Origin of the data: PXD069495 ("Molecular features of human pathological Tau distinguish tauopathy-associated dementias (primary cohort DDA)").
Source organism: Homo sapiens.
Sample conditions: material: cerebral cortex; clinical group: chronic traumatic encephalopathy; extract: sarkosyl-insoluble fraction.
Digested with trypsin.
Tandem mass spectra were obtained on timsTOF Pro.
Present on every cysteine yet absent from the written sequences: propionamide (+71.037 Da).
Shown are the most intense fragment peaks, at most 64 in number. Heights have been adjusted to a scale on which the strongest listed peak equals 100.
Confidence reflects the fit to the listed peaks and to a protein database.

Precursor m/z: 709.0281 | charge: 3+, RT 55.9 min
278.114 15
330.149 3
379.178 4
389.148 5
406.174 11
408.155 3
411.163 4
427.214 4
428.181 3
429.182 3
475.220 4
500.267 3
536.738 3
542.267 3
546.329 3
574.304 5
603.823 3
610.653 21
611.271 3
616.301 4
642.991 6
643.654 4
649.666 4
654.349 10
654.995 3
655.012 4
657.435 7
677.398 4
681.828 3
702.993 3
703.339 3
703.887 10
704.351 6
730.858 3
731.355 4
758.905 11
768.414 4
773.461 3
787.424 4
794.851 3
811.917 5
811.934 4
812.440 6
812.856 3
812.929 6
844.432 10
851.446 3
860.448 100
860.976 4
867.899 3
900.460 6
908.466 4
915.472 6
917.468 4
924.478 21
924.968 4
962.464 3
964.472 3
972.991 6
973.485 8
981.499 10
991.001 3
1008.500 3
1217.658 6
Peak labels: y6 (657.435), y10++ (603.823), y11++ +T (654.349), y12++ +V (703.887), y13++ +E (768.414), y14++ +S (811.917), y15++ +P (860.448), y16++ +Q (924.478), y17++ +N (981.499), b2 +YN (278.114), b3 +Q (406.174), y15-H2O++ (851.446), y16-H2O++ (915.472), y17-NH3++ (972.991), b3-NH3 (389.148), precursor-NH3+++ (703.339), y17-NH3++ M+1 (973.485)
Top hit: YNQPSEVTDRYDLGQVIK
Certainty: firm
Calculated monoisotopic mass: 2124.0487 Da
Error: +6.5 ppm
Share of listed intensity explained: 53%
Backbone bonds with an ion: 9 of 17
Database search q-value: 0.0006
Observed mass: 2124.062 Da
Specificity: one end was not made by the enzyme